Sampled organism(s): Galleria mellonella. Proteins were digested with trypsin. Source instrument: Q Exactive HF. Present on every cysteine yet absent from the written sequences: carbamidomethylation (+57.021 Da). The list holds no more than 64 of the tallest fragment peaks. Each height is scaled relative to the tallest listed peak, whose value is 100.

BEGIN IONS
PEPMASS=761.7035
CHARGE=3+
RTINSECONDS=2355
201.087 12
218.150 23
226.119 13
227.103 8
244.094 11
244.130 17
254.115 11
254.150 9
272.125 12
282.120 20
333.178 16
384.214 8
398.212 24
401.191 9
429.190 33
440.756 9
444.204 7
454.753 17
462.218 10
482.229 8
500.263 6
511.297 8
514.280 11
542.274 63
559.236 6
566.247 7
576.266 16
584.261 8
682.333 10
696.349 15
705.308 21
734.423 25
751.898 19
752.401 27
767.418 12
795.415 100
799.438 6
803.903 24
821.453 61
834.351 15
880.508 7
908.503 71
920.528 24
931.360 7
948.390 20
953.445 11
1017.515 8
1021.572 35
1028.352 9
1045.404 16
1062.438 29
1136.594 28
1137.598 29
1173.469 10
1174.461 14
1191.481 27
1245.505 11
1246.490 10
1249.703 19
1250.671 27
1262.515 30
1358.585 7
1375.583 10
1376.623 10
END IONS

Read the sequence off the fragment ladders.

The precursor is at m/z 761.7035, its charge is 3+, and its neutral mass is 2282.089 Da.

y ions read from the C-terminal end; the starting point is water plus a proton (19.018):
y2 218.150: +199.132 = a gap that fits A + K (order open)
y3 333.178: +115.028 = D
y4 462.218: +129.040 = E
y5 576.266: +114.048 = N
y6 705.308: +129.042 = E
y7 834.351: +129.043 = E
y8 948.390: +114.039 = N
y9 1062.438: +114.048 = N
y10 1191.481: +129.043 = E
y11 1262.515: +71.034 = A
y12 1375.583: +113.068 = L/I
End of the y ladder to MH+: 907.51 = a gap, left open

b ions read from the N-terminal end; the starting point is a proton (1.007):
b? 282.120: +281.113 = a gap, left open
b? 429.190: +147.070 = F
b? 542.274: +113.084 = L/I
b? 696.349: +154.075 = a gap that fits G + P (order open)
b? 795.415: +99.066 = V
b? 908.503: +113.088 = L/I

Result: {281.113}FL{154.075}VLLAENNEENED{199.132}, incomplete where a mass is shown. Any L could be I.

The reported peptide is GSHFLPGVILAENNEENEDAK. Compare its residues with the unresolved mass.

The gap of 281.113 is GSH, calculated 281.112.
The gap of 154.075 is PG, calculated 154.074.
The gap of 199.132 is AK, calculated 199.132.
The peptide's calculated mass is 2282.082 Da.

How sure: very strong, 99%
Fragment assignments:
218.150  y2+
333.178  y3+
462.218  y4+
576.266  y5+
705.308  y6+
834.351  y7+
948.390  y8+
1062.438  y9+
1191.481  y10+
1262.515  y11+
1375.583  y12+
282.120  b3+
429.190  b4+
542.274  b5+
696.349  b7+
795.415  b8+
398.212  b8++
908.503  b9+
454.753  b9++
511.297  b10++
444.204  y4-H2O+
559.236  y5-NH3+
931.360  y8-NH3+
1045.404  y9-NH3+
1173.469  y10-H2O+
1174.461  y10-NH3+
1245.505  y11-NH3+
1358.585  y12-NH3+
401.191  a4+
514.280  a5+
767.418  a8+
880.508  a9+
201.087  int(AE)
244.094  int(EN)
254.150  int(PGV)